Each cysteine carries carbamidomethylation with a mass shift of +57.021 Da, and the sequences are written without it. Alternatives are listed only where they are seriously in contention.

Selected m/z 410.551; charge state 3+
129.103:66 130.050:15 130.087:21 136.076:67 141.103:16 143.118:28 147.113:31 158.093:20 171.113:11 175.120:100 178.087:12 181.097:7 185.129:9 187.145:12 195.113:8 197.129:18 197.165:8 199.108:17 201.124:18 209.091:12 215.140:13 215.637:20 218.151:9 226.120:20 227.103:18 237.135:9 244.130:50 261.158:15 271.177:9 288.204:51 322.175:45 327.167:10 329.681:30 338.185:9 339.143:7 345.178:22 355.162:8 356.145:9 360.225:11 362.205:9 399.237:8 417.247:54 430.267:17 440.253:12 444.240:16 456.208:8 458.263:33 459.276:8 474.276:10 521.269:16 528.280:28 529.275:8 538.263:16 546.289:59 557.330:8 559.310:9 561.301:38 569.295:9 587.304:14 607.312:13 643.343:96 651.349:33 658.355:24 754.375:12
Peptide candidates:
* KDTIEPEELR (99%)
Chemical formula: C52H88N14O20; Calculated monoisotopic mass: 1228.6299 Da; Share of listed intensity explained: 53%; Bonds covered: 8 of 9; Order not shown by the fragments: K1-D2
Annotated peaks: y1 at 175.12 | y2 at 288.20 | y3 at 417.25 | y4 at 546.29 | y5 at 643.34 | y5++ at 322.18 | b2 at 244.13 | b3 at 345.18 | b4 at 458.26 | b5 at 587.30 | y1-NH3 at 158.09 | y2-NH3 at 271.18 | y3-H2O at 399.24 | y4-H2O at 528.28 | y6-H2O at 754.38 | b2-H2O at 226.12 | b2-NH3 at 227.10 | b3-H2O at 327.17 | b4-H2O at 440.25 | b5-H2O at 569.30 | a4 at 430.27 | a5 at 559.31 | internal TI-CO at 187.15 | internal TI-H2O at 197.13 | internal TI at 215.14 | internal EPE at 356.15

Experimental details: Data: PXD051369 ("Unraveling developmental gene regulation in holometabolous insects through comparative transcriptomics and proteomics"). The analysed material came from Bombyx mori. Recorded for this sample: material: whole animal; time: pupa, day 3 post-pupation; stage: pupa. Peptides were generated by digestion with trypsin. Fragment spectra were generated by HCD and measured on Orbitrap Exploris 480.